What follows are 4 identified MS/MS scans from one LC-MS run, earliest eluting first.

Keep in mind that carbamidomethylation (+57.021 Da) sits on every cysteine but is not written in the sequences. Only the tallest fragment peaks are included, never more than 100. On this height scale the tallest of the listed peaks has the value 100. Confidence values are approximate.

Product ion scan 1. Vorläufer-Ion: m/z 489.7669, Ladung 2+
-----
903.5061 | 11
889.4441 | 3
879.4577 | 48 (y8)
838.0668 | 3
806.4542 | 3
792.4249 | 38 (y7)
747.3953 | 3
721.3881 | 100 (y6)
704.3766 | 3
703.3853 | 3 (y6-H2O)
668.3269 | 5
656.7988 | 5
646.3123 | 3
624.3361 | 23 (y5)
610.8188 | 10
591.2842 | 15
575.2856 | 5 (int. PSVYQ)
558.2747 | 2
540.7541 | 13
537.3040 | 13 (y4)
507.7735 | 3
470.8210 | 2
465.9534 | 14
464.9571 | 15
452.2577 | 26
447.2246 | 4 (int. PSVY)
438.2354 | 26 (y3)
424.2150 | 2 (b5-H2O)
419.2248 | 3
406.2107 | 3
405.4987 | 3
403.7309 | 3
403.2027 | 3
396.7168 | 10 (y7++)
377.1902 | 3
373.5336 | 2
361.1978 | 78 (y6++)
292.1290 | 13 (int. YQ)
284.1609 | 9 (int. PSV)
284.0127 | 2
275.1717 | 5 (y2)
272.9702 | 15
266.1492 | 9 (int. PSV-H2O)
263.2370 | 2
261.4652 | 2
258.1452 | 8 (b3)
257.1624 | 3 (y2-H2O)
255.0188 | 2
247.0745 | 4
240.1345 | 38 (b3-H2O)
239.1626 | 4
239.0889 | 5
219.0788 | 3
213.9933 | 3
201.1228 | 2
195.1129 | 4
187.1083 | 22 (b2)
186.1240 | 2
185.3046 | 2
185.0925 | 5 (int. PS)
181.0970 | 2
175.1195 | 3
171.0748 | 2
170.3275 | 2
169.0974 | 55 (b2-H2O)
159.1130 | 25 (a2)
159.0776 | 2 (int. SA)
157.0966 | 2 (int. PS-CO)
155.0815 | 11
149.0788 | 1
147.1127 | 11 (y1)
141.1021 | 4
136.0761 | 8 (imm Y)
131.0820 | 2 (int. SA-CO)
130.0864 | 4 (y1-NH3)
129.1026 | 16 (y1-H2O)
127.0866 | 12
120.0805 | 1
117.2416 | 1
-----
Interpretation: VSAPSVYQK
ID confidence: 0.99
Alternative assignments: none in contention

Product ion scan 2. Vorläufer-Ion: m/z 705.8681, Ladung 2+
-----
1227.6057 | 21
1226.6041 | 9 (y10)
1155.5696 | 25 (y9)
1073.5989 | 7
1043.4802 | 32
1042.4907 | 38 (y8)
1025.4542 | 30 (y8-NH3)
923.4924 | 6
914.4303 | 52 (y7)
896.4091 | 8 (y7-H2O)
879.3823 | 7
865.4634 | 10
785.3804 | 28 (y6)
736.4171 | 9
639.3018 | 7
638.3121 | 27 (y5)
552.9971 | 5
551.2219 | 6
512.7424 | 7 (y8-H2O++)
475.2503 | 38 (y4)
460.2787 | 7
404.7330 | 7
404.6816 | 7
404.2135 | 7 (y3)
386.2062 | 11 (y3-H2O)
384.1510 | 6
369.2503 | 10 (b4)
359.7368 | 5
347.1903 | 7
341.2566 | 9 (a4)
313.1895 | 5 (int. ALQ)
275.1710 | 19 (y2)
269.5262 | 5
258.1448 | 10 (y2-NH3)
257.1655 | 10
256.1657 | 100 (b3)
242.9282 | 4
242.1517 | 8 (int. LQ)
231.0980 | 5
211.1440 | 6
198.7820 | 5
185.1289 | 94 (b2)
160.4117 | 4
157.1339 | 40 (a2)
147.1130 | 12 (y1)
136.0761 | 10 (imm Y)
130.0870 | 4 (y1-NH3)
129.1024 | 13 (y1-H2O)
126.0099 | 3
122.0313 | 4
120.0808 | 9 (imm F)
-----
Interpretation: LAALQEFYAEQK
ID confidence: 0.99
Alternative assignments: none in contention

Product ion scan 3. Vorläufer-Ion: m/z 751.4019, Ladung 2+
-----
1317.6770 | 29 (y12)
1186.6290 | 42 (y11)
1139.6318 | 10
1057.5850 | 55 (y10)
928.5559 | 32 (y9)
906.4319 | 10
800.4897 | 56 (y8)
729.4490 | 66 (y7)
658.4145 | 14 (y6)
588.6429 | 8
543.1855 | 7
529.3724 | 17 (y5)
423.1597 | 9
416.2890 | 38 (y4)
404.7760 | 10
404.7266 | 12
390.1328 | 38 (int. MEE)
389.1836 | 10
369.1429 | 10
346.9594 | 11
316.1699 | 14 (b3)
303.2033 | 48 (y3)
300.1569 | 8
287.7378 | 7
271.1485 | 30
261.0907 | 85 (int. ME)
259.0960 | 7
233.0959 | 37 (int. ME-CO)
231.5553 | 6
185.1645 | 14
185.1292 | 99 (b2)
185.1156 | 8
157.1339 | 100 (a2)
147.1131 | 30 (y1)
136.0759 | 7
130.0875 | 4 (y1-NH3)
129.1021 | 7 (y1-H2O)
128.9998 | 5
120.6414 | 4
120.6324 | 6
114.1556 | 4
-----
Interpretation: AIMEEQAAELLGVK
ID confidence: 0.99
Alternative assignments: none in contention

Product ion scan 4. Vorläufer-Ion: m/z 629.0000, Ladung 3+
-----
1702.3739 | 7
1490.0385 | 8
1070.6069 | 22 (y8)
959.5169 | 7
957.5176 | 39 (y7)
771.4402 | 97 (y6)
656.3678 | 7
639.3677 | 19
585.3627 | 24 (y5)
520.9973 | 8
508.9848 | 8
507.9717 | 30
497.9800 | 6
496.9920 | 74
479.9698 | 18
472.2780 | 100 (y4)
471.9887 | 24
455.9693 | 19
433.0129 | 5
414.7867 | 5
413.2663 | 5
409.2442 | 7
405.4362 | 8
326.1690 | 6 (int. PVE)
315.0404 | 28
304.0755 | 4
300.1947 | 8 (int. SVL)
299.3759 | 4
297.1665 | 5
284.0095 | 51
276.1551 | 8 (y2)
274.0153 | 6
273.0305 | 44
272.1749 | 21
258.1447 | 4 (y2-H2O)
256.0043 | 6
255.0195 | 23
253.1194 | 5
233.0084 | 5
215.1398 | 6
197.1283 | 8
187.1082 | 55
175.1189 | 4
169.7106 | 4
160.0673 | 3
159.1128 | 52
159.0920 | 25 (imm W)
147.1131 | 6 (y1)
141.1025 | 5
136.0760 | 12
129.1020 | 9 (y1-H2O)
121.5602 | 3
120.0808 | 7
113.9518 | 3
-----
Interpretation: (+43.01)-TQPMKSVLWWLPVEK
ID confidence: 0.90
Alternative assignments: none in contention

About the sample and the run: Sample source (organism): Homo sapiens. Ion dissociation was performed by HCD.